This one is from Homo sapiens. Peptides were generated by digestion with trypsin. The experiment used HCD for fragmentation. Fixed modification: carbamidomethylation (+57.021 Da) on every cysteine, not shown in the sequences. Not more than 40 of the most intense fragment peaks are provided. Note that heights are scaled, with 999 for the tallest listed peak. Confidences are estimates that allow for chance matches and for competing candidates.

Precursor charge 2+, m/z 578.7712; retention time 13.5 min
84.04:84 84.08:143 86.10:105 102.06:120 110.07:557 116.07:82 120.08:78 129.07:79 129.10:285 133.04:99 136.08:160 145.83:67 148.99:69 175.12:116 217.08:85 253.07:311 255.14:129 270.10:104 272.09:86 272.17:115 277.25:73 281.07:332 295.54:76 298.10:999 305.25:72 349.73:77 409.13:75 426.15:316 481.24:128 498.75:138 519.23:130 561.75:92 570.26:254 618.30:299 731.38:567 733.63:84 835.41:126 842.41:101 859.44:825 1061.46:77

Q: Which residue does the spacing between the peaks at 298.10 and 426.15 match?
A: Spacing 128.05 -> glutamine (Q), residue mass 128.06.

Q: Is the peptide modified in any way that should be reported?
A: Negative.

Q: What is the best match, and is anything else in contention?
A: CHQLVSCPR
Est. probability: 0.99

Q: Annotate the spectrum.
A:
* 84.04 = immonium Q-NH3
* 86.10 = immonium L/I
* 110.07 = immonium H
* 133.04 = a1
* 175.12 = y1
* 255.14 = y2-NH3
* 270.10 = a2
* 272.17 = y2
* 298.10 = b2
* 409.13 = b3-NH3
* 426.15 = b3
* 498.75 = y8(2+)
* 519.23 = y4
* 618.30 = y5
* 731.38 = y6
* 842.41 = y7-NH3
* 859.44 = y7

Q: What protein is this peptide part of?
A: Pro-epidermal growth factor (EGF, P01133), residues 395 to 403.